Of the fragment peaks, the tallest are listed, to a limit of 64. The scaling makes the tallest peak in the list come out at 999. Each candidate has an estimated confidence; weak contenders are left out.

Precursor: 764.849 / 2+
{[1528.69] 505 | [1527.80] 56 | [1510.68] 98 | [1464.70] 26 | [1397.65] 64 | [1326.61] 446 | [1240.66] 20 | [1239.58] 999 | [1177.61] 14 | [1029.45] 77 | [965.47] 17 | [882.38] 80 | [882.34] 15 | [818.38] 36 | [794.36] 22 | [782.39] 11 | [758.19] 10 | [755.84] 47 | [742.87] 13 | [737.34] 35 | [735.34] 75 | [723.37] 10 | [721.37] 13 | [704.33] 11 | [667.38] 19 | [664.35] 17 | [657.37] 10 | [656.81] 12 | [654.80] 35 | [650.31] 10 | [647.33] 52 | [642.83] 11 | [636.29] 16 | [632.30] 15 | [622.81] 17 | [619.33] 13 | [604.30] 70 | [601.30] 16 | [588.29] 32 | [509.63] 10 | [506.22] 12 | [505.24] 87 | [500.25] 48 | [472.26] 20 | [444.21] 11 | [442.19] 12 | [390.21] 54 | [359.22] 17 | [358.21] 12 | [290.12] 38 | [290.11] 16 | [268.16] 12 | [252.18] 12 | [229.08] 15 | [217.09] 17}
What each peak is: y4 (390.21), y5 +D (505.24), y6 +V (604.30), y7 +M (735.34), y8 +M[Oxidation] (882.38), y9 +F (1029.45), y11 +PL (1239.58), y12 +S (1326.61), y13 +A (1397.65), b3 +MAS (290.12), b5 +PL (500.25), b6 +F (647.33), b7 +M[Oxidation] (794.36), y8-CH4SO (818.38), y9-H2O^2 (506.22), y12-H2O^2 (654.80), a5 (472.26), a6 (619.33), prec-H2O^2 (755.84), prec (1528.69), internal-PLF (358.21), internal-PLFM[Oxidation]M (636.29)
Candidate: MASPLFM[Oxidation]MVDSGAR, probability 0.99
Modified residues: oxidation on M7; Elemental formula: C64H105N17O20S3; Matched intensity: 82%; From protein: DNA-directed RNA polymerase subunit beta' (rpoC, B2UQY1); Location: 720-733; Taxon: Akkermansia muciniphila; Order not shown by the fragments: P4-L5, S11-R14

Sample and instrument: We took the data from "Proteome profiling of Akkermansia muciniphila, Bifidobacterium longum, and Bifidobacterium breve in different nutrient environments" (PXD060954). The sample was prepared from Akkermansia muciniphila ATCC BAA-835. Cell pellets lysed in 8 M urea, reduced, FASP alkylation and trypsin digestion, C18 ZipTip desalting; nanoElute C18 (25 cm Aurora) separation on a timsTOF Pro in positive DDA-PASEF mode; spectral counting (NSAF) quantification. Enzymatic digestion was performed using trypsin. Spectra from timsTOF Pro.